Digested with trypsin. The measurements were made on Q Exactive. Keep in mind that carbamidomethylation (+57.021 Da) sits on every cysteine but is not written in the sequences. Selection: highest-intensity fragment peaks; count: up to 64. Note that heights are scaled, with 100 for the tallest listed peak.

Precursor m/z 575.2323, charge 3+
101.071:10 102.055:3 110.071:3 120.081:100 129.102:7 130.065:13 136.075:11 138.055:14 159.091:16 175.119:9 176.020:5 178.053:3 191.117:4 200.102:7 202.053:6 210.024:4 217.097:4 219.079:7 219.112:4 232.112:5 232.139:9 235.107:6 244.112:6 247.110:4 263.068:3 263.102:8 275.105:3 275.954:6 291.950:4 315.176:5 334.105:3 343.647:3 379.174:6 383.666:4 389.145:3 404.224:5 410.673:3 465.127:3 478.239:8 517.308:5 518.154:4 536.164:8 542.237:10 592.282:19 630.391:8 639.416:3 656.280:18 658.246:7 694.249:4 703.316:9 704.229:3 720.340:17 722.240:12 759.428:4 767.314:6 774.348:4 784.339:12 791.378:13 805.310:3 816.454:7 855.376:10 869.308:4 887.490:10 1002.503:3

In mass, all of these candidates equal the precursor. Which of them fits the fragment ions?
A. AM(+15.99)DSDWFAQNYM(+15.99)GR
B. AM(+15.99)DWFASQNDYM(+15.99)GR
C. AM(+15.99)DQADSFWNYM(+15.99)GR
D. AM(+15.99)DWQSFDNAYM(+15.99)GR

Option A: AM(+15.99)DSDWFAQNYM(+15.99)GR.

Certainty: confident, 99%
Peak annotations:
imm. F: 120.081
y5-CH4SO: 592.282
y5: 656.280
y6-CH4SO: 720.340
imm. W: 159.091
y7-CH4SO: 791.378
b6: 722.240
y6: 784.339
imm. Y: 136.075
y4: 542.237
y7: 855.376
imm. Q: 101.071
y2: 232.139
y1: 175.119
b5: 536.164
y4-CH4SO: 478.239
b2: 219.079
int(AQ): 200.102
b6-CH4SO: 658.246
y3: 379.174
y6-NH3: 767.314
y3-CH4SO: 315.176
b5-H2O: 518.154
b7: 869.308
int(FA): 219.112
a6: 694.249
int(FA-CO): 191.117
b3: 334.105
int(M(+15.99)DSD): 465.127
b6-H2O: 704.229
b7-CH4SO: 805.310
int(M(+15.99)D): 263.068
int(SDW): 389.145